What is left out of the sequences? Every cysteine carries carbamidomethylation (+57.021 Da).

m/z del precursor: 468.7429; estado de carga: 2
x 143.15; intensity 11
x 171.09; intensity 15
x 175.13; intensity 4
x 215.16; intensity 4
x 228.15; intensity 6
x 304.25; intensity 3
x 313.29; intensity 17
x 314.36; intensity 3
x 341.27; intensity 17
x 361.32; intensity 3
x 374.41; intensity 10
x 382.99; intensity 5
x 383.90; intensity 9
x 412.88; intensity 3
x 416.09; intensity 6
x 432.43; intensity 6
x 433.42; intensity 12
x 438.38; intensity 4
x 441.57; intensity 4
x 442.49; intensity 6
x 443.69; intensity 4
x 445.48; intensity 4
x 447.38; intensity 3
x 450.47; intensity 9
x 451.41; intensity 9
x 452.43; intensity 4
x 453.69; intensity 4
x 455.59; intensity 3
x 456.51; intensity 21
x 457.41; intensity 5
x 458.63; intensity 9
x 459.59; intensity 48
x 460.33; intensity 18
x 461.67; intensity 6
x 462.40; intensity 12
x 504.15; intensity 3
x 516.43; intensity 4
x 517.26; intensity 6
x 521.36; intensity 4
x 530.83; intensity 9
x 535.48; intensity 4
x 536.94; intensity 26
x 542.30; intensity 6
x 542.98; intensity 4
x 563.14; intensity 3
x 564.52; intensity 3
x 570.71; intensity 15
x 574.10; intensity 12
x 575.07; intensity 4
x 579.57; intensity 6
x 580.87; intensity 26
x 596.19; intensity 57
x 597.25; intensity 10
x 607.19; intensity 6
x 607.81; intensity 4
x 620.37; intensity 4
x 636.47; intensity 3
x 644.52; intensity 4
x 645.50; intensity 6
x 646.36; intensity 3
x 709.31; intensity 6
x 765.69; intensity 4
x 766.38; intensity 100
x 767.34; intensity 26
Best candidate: AVGIEYER
Estimated confidence: 99%
Precursor error: +0.0 ppm | Backbone bonds with an ion: 6 of 7 | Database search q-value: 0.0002 | Measured neutral mass: 935.471 Da
Assignments: [(175.13, "y1"), (304.25, "y2"), (596.19, "y4"), (709.31, "y5"), (766.38, "y6"), (383.90, "y6(2+)"), (433.42, "y7(2+)"), (171.09, "b2"), (228.15, "b3"), (341.27, "b4"), (143.15, "a2"), (459.59, "prec-H2O(2+)"), (597.25, "y4 M+1"), (767.34, "y6 M+1")]

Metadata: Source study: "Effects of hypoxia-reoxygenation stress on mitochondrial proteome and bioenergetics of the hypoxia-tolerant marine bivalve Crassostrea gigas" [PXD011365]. The sample analysed here came from Magallana gigas. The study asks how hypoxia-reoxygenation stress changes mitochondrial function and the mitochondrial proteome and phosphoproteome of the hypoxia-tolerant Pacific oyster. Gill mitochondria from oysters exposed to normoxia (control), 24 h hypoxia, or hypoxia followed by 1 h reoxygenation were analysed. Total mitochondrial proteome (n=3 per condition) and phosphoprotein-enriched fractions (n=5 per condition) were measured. Sample conditions: material: gill mitochondria; extract: phosphoprotein-enriched mitochondrial proteins. Digested with trypsin. Expect fragment mass errors of up to 0.5 m/z.